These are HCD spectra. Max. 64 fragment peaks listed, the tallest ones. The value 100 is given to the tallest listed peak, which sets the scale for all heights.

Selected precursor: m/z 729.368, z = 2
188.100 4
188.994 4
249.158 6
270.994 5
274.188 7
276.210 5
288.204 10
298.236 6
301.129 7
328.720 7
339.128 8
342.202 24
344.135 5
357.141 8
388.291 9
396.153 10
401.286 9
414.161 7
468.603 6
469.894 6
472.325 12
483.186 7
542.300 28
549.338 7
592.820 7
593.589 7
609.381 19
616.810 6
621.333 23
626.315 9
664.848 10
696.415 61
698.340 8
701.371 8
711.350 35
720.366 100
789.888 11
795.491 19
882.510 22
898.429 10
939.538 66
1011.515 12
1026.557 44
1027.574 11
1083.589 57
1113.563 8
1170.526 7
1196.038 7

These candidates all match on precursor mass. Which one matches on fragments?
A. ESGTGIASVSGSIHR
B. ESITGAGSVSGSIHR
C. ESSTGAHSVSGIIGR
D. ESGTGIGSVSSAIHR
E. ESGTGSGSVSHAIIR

The answer is E.

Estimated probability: 99%
Labelled peaks:
- y2, 288.204
- b4-H2O, 357.141
- y3, 401.286
- b5-H2O, 414.161
- y4, 472.325
- y11 2+, 542.300
- y12 2+, 592.820
- y5, 609.381
- y13 2+, 621.333
- y14 2+, 664.848
- y6, 696.415
- precursor-H2O 2+, 720.366
- y7, 795.491
- y8, 882.510
- y9, 939.538
- y10, 1026.557
- y11, 1083.589
- b13, 1170.526